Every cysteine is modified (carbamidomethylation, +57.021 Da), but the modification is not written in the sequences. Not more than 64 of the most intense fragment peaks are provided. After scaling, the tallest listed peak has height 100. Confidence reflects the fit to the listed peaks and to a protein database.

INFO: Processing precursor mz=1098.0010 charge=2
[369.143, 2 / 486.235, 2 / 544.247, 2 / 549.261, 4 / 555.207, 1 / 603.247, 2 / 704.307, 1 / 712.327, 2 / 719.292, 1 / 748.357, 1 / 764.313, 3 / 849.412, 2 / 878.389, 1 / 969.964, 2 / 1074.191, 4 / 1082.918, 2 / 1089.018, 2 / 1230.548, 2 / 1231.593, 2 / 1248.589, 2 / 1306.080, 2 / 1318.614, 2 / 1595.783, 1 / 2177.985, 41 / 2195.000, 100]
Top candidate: QEEVDYLAQNGVHYSWEK, 0.60
Measured neutral mass: 2193.987 Da
Matched peaks: 2195.000 prec, 549.261 y4, 764.313 b6, 369.143 b3-H2O, 712.327 y5, 1318.614 y11, 1089.018 prec-H2O++, 1230.548 b11-NH3

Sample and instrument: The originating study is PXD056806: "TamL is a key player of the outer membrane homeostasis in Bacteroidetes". The sample was prepared from Flavobacterium johnsoniae. Cleaved with trypsin. For these measurements the instrument was timsTOF Pro.